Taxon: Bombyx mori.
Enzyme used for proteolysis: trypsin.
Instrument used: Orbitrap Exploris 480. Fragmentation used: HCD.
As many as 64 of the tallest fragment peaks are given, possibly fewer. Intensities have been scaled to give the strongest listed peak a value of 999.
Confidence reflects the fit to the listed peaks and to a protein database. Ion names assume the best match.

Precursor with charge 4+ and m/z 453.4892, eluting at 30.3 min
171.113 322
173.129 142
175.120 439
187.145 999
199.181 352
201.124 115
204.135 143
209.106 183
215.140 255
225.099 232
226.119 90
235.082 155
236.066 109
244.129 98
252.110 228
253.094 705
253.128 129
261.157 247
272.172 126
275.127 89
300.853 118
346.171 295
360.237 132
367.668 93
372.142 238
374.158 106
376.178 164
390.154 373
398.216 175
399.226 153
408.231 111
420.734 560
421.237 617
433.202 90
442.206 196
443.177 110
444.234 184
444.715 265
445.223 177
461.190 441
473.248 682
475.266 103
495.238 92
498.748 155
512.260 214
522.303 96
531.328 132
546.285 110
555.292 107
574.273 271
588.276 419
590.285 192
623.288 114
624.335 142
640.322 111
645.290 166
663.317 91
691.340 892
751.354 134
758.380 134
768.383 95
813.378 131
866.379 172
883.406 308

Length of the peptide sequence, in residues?
It has 15 residues.

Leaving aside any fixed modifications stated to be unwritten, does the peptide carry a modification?
Nope.

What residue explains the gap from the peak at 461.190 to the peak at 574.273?
For a gap of 113.083, the match is leucine or isoleucine (L/I), with residue mass 113.084.

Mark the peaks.
y2+ +NK 261.157
y3+ +H 398.216
y4+ +N 512.260
y5+ +Q 640.322
y6+ +Q 768.383
y7+ +D 883.406
y7++ 442.206
y8++ +I 498.748
y9++ +L 555.292
b2+ +DH 253.094
b3+ +H 390.154
b4+ +A 461.190
b5+ +L 574.273
b7++ +KL 408.231
y2-NH3+ 244.129
y4-NH3+ 495.238
y5-NH3+ 623.288
y6-NH3+ 751.354
y6-NH3++ 376.178
y7-NH3+ 866.379
y7-H2O++ 433.202
y9-H2O++ 546.285
b2-H2O+ 235.082
b3-H2O+ 372.142
b4-H2O+ 443.177
b7-H2O++ 399.226
a2+ 225.099

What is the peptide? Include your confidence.
DHHALKLIDQQNHNK (confident, 99%)

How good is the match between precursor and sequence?
The mass error is +2.4 ppm, as the calculated m/z is 453.4881.

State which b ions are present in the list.
b2, b3, b4, b5 and b7.